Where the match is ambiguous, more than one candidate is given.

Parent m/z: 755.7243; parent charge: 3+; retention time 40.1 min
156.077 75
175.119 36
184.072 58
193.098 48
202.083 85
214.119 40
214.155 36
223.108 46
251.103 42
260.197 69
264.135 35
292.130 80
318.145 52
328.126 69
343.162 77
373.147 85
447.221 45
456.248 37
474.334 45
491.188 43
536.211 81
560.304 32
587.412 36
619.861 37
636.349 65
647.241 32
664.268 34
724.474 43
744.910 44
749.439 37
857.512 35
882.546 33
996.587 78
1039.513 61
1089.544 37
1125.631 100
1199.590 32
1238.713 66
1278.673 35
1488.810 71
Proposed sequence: [+57.0215]-SGGNYQISYLENSAHLTILK
P(correct): 75%
Competing matches: something else - 25%
Identified fragments:
1125.631 → y10
202.083 → b2
373.147 → b4
536.211 → b5
292.130 → int. YQ
996.587 → y9
1488.810 → y13
260.197 → y2
1238.713 → y11
184.072 → b2-H2O
223.108 → int. SY-CO
474.334 → y4
744.910 → y13 2+
724.474 → y6
251.103 → int. SY
619.861 → y11 2+
587.412 → y5
264.135 → int. YQ-CO
664.268 → b6
882.546 → y8
647.241 → b6-NH3

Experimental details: The analysed material came from Sus scrofa domesticus. Decellularized porcine heart extracellular matrix (HEM) hydrogel, used as a scaffold for engineered human cardiac tissues, was profiled by bottom-up proteomics. The design tests reproducibility across production batches from one donor (A#1–A#3) and across different donor hearts (A, B, C). The sample: material: decellularized heart extracellular matrix hydrogel. Digestion protease: trypsin. These are HCD spectra acquired on Q Exactive HF.